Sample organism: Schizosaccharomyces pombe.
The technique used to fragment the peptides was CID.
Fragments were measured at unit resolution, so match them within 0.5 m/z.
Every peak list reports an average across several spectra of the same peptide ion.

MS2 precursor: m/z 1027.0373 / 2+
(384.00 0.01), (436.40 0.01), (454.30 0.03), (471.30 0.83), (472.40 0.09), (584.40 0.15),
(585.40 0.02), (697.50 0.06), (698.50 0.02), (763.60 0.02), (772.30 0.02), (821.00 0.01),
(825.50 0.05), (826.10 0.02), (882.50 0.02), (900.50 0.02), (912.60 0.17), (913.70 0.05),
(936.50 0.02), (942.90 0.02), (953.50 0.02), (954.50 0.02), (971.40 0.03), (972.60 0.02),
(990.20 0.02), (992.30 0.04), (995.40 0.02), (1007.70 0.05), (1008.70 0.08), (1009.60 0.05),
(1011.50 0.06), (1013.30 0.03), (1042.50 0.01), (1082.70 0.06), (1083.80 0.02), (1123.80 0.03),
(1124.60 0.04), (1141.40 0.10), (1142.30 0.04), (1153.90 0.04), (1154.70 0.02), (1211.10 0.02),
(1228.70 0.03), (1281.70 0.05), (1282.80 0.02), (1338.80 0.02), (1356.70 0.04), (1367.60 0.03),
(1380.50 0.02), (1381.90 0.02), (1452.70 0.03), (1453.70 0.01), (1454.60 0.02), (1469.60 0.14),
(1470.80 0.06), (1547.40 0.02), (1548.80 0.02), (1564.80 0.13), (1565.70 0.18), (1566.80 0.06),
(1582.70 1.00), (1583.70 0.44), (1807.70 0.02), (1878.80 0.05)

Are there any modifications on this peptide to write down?
Nope.

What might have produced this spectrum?
NETAEQVQAAVSQLIPQAR (99%)

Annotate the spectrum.
454.30	y4-NH3
471.30	y4
472.40	y4 M+1
584.40	y5
585.40	y5 M+1
697.50	y6
698.50	y6 M+1
772.30	b7
825.50	y7
882.50	b8-H2O
900.50	b8
912.60	y8
913.70	y8 M+1
953.50	b9-H2O
954.50	b9-NH3
971.40	b9
972.60	b9 M+1
1011.50	y9
1042.50	b10
1082.70	y10
1083.80	y10 M+1
1124.60	b11-NH3
1141.40	b11
1142.30	b11 M+1
1228.70	b12
1281.70	y12
1282.80	y12 M+1
1338.80	b13-H2O
1356.70	b13
1452.70	b14-NH3
1453.70	b14-NH3 M+1
1469.60	b14
1564.80	b15-H2O
1565.70	b15-NH3
1566.80	b15-NH3 M+1
1582.70	b15
1583.70	b15 M+1
1878.80	b18